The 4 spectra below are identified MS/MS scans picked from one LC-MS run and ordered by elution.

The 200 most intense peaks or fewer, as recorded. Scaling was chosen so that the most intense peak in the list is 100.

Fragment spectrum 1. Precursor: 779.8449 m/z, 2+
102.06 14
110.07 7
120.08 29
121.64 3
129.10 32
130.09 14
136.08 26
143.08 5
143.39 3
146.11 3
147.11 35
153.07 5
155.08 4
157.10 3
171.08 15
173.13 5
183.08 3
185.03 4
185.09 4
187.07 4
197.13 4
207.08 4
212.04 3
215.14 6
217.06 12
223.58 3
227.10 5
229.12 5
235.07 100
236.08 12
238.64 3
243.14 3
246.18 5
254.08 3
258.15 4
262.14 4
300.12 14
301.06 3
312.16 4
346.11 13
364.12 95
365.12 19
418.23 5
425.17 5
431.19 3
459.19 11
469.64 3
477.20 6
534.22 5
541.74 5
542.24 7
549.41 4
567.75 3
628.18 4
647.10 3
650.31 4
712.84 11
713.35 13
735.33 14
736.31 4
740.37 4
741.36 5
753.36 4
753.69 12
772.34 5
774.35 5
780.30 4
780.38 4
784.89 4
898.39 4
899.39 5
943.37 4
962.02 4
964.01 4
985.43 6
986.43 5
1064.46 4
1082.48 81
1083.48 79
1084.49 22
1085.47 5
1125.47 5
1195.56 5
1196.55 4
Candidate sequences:
- M[+15.9949]SELPSYGEMAAEK: 99%
Modified residues: oxidation on M1
Theoretical neutral mass: 1557.6691 Da
Protein's organism: Homo sapiens
Neutral mass: 1557.675 Da
Fragment annotation:
147.11: y1
418.23: y4
735.33: y7
898.39: y8
985.43: y9
1082.48: y10
541.74: y10^2+
1195.56: y11
235.07: b2
364.12: b3
477.20: b4
129.10: y1-H2O
130.09: y1-NH3
258.15: y2-H2O
1064.46: y10-H2O
171.08: b2-CH4SO
217.06: b2-H2O
300.12: b3-CH4SO
346.11: b3-H2O
459.19: b4-H2O
207.08: a2
143.08: internal AA
157.10: internal PS-CO
185.09: internal PS
187.07: internal GE
215.14: internal EL-CO
243.14: internal EL
534.22: internal PSYGE
102.06: imm(E)
136.08: imm(Y)
236.08: b2 isotope
365.12: b3 isotope
986.43: y9 isotope
1083.48: y10 isotope
1084.49: y10 2nd isotope

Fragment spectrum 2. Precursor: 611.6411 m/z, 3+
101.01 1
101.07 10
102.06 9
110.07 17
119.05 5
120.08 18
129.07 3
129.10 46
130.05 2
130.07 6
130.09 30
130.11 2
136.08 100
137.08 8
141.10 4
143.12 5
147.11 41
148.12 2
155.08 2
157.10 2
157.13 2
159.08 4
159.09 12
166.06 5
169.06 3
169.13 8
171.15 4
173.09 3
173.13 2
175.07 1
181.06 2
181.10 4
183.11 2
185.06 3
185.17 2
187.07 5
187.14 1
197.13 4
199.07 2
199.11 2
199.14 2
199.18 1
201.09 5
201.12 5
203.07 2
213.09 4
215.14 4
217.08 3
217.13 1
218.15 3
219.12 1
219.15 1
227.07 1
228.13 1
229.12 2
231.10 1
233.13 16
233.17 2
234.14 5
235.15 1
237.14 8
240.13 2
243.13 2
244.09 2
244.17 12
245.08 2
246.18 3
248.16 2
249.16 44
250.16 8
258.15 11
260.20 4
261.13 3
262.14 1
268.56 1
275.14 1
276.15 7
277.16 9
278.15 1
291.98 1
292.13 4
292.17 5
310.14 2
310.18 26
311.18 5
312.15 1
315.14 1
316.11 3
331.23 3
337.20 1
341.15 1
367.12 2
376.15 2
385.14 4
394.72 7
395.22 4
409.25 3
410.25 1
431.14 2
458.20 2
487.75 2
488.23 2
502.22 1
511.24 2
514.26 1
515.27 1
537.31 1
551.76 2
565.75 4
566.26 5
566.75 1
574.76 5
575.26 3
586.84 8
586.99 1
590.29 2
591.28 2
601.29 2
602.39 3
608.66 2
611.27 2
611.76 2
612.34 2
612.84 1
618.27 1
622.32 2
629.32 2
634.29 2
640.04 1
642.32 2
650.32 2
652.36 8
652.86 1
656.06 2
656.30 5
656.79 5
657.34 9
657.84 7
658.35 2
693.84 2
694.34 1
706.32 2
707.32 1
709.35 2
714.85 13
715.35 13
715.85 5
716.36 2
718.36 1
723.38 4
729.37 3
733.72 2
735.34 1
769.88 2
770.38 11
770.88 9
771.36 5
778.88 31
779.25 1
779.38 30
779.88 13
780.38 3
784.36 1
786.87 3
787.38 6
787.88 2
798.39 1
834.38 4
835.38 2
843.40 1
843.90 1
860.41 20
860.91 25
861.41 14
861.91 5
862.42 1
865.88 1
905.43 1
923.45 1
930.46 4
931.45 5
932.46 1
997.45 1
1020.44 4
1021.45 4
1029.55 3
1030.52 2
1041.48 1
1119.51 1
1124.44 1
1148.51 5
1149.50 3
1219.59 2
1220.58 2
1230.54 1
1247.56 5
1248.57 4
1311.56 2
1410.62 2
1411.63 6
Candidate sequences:
- IYQDAYRAEWQVYK: 99%
Modified residues: none
Theoretical neutral mass: 1831.8893 Da
Protein's organism: Homo sapiens
Neutral mass: 1831.901 Da
Fragment annotation:
147.11: y1
310.18: y2
409.25: y3
537.31: y4
723.38: y5
657.34: y10^2+
714.85: y11^2+
778.88: y12^2+
860.41: y13^2+
277.16: b2
591.28: b5
129.10: y1-H2O
130.09: y1-NH3
292.17: y2-H2O
769.88: y12-H2O^2+
770.38: y12-NH3^2+
502.22: b4-H2O
249.16: a2
159.08: internal DA-CO
173.09: internal AE-CO
187.07: internal DA
201.09: internal AE
228.13: internal QV
244.09: internal QD
292.13: internal YQ
101.07: imm(Q)
102.06: imm(E)
136.08: imm(Y)
159.09: imm(W)
137.08: imm(Y) isotope
148.12: y1 isotope
250.16: a2 isotope
311.18: y2 isotope
410.25: y3 isotope
657.84: y10^2+ isotope
658.35: y10^2+ 2nd isotope
715.35: y11^2+ isotope
715.85: y11^2+ 2nd isotope
716.36: y11^2+ 3rd isotope
770.88: y12-NH3^2+ isotope
779.38: y12^2+ isotope
779.88: y12^2+ 2nd isotope
780.38: y12^2+ 3rd isotope
860.91: y13^2+ isotope
861.41: y13^2+ 2nd isotope
861.91: y13^2+ 3rd isotope

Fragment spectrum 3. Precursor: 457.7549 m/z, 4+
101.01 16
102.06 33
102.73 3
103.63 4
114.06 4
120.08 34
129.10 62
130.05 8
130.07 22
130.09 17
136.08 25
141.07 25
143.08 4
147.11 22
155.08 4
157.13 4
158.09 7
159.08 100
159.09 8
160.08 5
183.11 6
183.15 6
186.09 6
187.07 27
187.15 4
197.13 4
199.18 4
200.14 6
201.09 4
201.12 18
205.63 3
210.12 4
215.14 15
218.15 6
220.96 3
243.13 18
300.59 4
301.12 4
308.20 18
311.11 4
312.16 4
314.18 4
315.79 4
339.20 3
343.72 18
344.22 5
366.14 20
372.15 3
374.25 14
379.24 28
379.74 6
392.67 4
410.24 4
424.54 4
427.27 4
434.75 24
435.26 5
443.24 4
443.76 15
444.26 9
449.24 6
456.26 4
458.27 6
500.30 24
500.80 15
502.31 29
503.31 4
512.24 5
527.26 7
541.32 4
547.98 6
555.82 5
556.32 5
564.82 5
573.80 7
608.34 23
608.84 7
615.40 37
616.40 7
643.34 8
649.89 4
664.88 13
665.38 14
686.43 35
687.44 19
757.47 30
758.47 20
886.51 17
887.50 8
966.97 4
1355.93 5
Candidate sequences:
- DANAKLSELEAALQRAK: 99%
Modified residues: none
Theoretical neutral mass: 1826.9850 Da
Protein's organism: Homo sapiens
Neutral mass: 1826.990 Da
Fragment annotation:
147.11: y1
218.15: y2
374.25: y3
502.31: y4
615.40: y5
308.20: y5^2+
686.43: y6
343.72: y6^2+
757.47: y7
379.24: y7^2+
886.51: y8
443.76: y8^2+
500.30: y9^2+
564.82: y10^2+
608.34: y11^2+
664.88: y12^2+
547.98: y15^3+
187.07: b2
301.12: b3
372.15: b4
129.10: y1-H2O
130.09: y1-NH3
200.14: y2-H2O
201.12: y2-NH3
434.75: y8-H2O^2+
555.82: y10-H2O^2+
527.26: b10-H2O^2+
159.08: a2
143.08: internal AA
158.09: internal AN-CO
186.09: internal AN
201.09: internal EA
215.14: internal EL-CO
243.13: internal EL
102.06: imm(E)
160.08: a2 isotope
344.22: y6^2+ isotope
379.74: y7^2+ isotope
435.26: y8-H2O^2+ isotope
444.26: y8^2+ isotope
500.80: y9^2+ isotope
503.31: y4 isotope
608.84: y11^2+ isotope
616.40: y5 isotope
665.38: y12^2+ isotope
687.44: y6 isotope
887.50: y8 isotope

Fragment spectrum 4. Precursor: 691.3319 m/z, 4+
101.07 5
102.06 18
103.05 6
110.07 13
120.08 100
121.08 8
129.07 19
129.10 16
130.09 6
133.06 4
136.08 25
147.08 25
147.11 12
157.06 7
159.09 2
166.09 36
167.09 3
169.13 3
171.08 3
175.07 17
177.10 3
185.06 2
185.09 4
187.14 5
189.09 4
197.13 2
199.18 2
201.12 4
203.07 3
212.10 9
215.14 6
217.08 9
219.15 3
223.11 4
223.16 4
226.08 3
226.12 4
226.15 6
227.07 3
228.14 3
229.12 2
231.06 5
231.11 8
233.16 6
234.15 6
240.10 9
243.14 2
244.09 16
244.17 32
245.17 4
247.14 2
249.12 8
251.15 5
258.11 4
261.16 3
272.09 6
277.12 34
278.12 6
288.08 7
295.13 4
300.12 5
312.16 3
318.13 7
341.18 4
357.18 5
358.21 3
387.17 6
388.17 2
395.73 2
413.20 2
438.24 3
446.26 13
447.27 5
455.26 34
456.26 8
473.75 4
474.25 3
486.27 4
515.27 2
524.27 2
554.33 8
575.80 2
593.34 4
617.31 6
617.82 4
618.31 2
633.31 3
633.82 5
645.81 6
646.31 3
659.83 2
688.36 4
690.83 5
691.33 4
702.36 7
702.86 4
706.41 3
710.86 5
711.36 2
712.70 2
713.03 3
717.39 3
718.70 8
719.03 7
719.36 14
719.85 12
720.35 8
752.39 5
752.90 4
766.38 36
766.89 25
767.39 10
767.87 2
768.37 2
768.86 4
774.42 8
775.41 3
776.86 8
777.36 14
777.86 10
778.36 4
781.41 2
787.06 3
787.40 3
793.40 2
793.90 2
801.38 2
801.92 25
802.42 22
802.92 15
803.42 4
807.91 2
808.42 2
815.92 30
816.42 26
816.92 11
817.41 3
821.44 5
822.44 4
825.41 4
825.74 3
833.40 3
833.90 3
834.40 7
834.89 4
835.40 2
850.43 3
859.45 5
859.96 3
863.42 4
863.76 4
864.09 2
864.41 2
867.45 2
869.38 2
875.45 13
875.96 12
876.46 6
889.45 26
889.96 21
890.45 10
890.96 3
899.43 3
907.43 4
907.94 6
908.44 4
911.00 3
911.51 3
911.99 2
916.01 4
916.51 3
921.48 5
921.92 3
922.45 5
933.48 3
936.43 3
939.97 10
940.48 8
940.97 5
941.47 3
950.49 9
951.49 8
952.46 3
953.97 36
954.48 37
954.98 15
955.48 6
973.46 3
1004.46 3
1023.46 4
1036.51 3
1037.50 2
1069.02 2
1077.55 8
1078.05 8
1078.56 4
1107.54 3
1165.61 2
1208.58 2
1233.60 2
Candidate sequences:
- SSDDGFPQIRWHQTADFGYVPNPK: 90%
Modified residues: none
Theoretical neutral mass: 2761.2885 Da
Protein's organism: Homo sapiens
Neutral mass: 2761.298 Da
Fragment annotation:
147.11: y1
244.17: y2
358.21: y3
455.26: y4
228.14: y4^2+
554.33: y5
717.39: y6
774.42: y7
921.48: y8
1036.51: y9
1107.54: y10
1077.55: y18^2+
718.70: y18^3+
863.42: y22^3+
175.07: b2
1023.46: b18^2+
129.10: y1-H2O
130.09: y1-NH3
226.15: y2-H2O
341.18: y3-NH3
438.24: y4-NH3
659.83: y12-H2O^2+
157.06: b2-H2O
272.09: b3-H2O
768.86: b13-H2O^2+
147.08: a2
691.33: prec^4+
288.08: internal DDG
486.27: internal FPQI
593.34: internal IRWH
101.07: imm(Q)
110.07: imm(H)
120.08: imm(F)
136.08: imm(Y)
159.09: imm(W)
121.08: imm(F) isotope
245.17: y2 isotope
456.26: y4 isotope
719.03: y18^3+ isotope

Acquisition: Sample from Homo sapiens. Recorded for this sample: method: Q Exactive, LC-MS/MS. The peptides come from proteins digested with trypsin. Fragmentation used: HCD.